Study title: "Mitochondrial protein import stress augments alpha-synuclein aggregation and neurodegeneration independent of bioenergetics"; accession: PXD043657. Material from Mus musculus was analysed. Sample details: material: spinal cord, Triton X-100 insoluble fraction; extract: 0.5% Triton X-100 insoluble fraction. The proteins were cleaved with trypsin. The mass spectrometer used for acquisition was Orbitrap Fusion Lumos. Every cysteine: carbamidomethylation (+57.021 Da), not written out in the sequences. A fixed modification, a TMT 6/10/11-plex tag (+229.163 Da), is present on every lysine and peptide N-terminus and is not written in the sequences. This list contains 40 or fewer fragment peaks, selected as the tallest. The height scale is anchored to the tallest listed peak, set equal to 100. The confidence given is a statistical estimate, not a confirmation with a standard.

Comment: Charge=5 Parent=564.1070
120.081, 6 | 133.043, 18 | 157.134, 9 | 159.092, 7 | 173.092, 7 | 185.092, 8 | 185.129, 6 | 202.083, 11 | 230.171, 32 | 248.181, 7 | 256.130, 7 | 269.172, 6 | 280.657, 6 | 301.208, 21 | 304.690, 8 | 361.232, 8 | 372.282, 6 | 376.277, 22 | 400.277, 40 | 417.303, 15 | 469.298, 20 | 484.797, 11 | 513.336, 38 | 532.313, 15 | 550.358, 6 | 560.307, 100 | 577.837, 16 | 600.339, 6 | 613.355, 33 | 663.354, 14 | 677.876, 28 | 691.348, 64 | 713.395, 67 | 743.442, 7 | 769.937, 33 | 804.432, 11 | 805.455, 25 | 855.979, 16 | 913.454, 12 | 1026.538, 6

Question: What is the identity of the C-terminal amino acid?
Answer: Lysine, symbol K.

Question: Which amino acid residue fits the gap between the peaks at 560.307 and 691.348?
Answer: The residue mass of methionine (M) is 131.040, which matches the gap of 131.041.

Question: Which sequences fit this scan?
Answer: AVCMLSNTTAIAEAWARLDHK
Probability: 0.99

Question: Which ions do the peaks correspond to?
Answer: imm. C(cam) = 133.043, int. AI-CO = 157.134, imm. W = 159.092, int. TA = 173.092, int. AI = 185.129, int. SN = 202.083, tag ion = 230.171, b1 = 301.208, a2 = 372.282, y1 = 376.277, b2 = 400.277, y6++ = 484.797, y2 = 513.336, a3 = 532.313, b3 = 560.307, y7++ = 577.837, y8++ = 613.355, a4 = 663.354, y9++ = 677.876, b4 = 691.348, y10++ = 713.395, y11++ = 769.937, b5 = 804.432, y12++ = 805.455, y13++ = 855.979

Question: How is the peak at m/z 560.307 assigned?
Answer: m/z 560.307 = b3; the first 3 residues (AVC), charge 1+.

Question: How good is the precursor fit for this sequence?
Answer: A theoretical m/z of 564.1049 puts the error at +3.8 ppm.

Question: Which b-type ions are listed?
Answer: b1, b2, b3, b4 and b5.

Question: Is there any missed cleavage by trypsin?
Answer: 1, on the C-terminal side of R17.